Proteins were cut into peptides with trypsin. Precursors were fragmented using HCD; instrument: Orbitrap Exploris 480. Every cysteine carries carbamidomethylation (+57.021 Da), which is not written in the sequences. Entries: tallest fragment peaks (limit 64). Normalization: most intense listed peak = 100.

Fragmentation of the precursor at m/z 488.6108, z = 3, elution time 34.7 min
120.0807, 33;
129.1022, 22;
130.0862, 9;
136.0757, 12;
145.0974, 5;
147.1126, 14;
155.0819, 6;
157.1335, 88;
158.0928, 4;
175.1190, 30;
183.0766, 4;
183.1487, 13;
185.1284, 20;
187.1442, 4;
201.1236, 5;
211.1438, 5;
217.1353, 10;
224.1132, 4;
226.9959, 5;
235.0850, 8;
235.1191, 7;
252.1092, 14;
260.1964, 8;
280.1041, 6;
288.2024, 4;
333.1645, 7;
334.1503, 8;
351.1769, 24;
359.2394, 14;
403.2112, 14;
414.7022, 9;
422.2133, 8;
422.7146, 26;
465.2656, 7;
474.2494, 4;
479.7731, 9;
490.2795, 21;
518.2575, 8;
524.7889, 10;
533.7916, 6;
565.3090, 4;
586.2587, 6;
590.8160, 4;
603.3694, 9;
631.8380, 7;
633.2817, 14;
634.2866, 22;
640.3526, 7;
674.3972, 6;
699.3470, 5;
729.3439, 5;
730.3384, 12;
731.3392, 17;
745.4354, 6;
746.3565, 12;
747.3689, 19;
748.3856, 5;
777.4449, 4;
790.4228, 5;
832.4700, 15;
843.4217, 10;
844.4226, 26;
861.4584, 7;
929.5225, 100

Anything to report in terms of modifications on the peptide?
Modifications to report: none.

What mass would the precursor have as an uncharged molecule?
A neutral mass of 1462.811 Da follows from (m/z − 1.00728) × 3.

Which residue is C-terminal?
Arginine [R].

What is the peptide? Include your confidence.
AIVNHPSAALMALR
P(correct): 99%
Other possibilities: -

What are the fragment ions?
y1+ 175.1190 | y2+ 288.2024 | y3+ 359.2394 | y4+ 490.2795 | y5+ 603.3694 | y6+ 674.3972 | y7+ 745.4354 | y8+ 832.4700 | y9+ 929.5225 | y9++ 465.2656 | y10++ 533.7916 | y11++ 590.8160 | y12++ 640.3526 | b2+ 185.1284 | b8+ 790.4228 | b9+ 861.4584 | y1-NH3+ 158.0928 | y10-H2O++ 524.7889 | y12-NH3++ 631.8380 | b9-NH3+ 844.4226 | b9-NH3++ 422.7146 | a2+ 157.1335 | internal NH-CO 224.1132 | internal HP 235.1191 | internal NH 252.1092 | internal VNH 351.1769

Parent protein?
AT-rich interactive domain-containing protein 2 (ARID2, Q68CP9), residues 1732 to 1745.

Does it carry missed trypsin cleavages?
None.

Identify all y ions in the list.
y1, y2, y3, y4, y5, y6, y7, y8, y9, y10, y11 and y12.

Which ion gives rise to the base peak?
Identity of m/z 929.5225: y9+ - the last 9 residues (PSAALMALR), charge 1+.